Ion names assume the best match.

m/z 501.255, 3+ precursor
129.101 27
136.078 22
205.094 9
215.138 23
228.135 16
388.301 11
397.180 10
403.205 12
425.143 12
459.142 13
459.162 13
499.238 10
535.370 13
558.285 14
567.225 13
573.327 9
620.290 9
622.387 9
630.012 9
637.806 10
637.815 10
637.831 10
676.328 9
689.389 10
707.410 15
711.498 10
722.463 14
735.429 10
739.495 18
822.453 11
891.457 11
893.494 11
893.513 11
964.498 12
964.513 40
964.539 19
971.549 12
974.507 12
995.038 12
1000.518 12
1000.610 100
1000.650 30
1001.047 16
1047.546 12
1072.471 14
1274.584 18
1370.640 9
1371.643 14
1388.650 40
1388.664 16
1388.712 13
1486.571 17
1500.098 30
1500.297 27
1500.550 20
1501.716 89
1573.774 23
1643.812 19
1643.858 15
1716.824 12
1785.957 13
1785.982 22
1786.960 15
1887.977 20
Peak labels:
y3 +KIK: 388.301
y4 +F: 535.370
y6 +GD: 707.410
y7 +D: 822.453
y8 +A: 893.494
y9 +A: 964.513
y11 +YM[+15.9949]: 1274.584
y11^2: 637.806
y12 +N: 1388.650
b2 +IN: 228.135
y1-H2O: 129.101
y6-H2O: 689.389
y7-NH3^2: 403.205
y10-CH4SO: 1047.546
y12-H2O: 1370.640
y12-NH3: 1371.643
imm(Y): 136.078
Peptide: INYM[+15.9949]AADGDFKIK - 0.99
Modified residues: oxidation on M4; Chemical formula: C67H104N16O21S; Theoretical neutral mass: 1500.7283 Da; Cleavages seen: 8 of 12; Observed mass: 1500.743 Da; Order taken from the database: Y3-M4, G8-D9, K11-K13

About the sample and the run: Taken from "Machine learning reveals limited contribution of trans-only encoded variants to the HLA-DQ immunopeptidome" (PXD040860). Taxon: Homo sapiens. Conditions of this sample: run type: fraction series; strain: IHW09063; material: HLA-homozygous B lymphoblastoid cells; medium: RPMI with 15% fetal bovine serum and sodium pyruvate; extract: HLA-DQ-bound peptides (SPVL3 antibody affinity eluate); fraction: RP-HPLC fraction 21. Digestion: none; peptides measured without protease treatment. Instrument | TripleTOF 5600.